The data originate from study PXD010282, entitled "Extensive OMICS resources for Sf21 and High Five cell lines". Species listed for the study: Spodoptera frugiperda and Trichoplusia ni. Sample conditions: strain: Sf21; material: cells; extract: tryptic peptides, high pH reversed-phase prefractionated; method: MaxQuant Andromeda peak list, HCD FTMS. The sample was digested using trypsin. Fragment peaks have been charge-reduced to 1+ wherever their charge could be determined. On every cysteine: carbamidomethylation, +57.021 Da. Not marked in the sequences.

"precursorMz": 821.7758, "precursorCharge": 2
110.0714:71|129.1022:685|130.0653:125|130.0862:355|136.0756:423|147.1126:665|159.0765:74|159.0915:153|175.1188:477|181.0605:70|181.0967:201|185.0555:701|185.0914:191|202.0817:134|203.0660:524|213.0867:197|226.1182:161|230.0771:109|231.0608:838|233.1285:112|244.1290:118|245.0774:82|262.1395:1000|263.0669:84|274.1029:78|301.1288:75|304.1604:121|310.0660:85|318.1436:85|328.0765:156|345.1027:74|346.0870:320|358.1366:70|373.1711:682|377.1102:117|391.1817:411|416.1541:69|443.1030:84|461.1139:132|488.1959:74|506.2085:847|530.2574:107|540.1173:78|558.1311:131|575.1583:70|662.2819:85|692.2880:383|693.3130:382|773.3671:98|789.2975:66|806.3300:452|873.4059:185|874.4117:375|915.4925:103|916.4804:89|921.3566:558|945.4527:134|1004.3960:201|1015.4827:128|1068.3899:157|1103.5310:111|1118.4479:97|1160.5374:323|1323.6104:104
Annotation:
- 147.1126: y1 +K
- 262.1395: y2 +D
- 391.1817: y3 +E
- 506.2085: y4 +D
- 692.2880: y5 +W
- 806.3300: y6 +N
- 921.3566: y7 +D
- 1068.3899: y8 +M[+15.9949]
- 231.0608: b2 +DD
- 346.0870: b3 +D
- 461.1139: b4 +D
- 575.1583: b5 +N
- 129.1022: y1-H2O
- 130.0862: y1-NH3
- 244.1290: y2-H2O
- 373.1711: y3-H2O
- 488.1959: y4-H2O
- 789.2975: y6-NH3
- 1004.3960: y8-CH4SO
- 328.0765: b3-H2O
- 443.1030: b4-H2O
- 558.1311: b5-NH3
- 203.0660: a2
- 202.0817: int. DN-CO
- 230.0771: int. DN
- 245.0774: int. DE
- 263.0669: int. M[+15.9949]D
- 301.1288: int. NW
- 345.1027: int. DDN
- 377.1102: int. DNM[+15.9949]
- 416.1541: int. DNW
- 159.0915: immonium W
Possible peptides: {"DDDDNM[+15.9949]DNWDEDK": "99%"}
PTMs: oxidation on M6 | Chemical formula: C63H87N17O33S | Bond coverage: 11 of 12